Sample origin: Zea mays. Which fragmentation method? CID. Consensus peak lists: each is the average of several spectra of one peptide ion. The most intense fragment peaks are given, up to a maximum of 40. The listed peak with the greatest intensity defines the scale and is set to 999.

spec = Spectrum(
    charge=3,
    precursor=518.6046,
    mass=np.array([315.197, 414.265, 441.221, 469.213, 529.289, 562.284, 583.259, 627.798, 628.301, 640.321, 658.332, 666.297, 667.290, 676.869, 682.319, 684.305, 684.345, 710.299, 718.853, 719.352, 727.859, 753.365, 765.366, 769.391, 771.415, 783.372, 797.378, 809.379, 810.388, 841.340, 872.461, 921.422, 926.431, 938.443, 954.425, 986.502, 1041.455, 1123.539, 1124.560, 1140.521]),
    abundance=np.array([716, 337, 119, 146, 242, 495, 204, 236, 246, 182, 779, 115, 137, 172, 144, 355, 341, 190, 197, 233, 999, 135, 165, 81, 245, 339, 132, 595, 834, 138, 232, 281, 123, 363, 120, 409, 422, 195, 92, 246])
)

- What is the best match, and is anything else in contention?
  VSLMHNTIEDVPAK - secure, 99%

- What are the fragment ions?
  y13++ 727.86; y6 658.33; y3 315.20; y10++ 562.28; y9 986.50; y12++ 684.35; b7 783.37; y4 414.27; b10 1140.52; y11++ 13C 628.30; y7 771.42; y5 529.29; y11++ 627.80; y13-NH3++ 719.35; y8 872.46; y13-H2O++ 718.85; y6-H2O 640.32; b7-H2O 765.37; int. SLMH 469.21; b6 682.32

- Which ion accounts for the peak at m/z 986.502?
  mz=986.502; ion=y9; description=the last 9 residues (NTIEDVPAK), charge 1+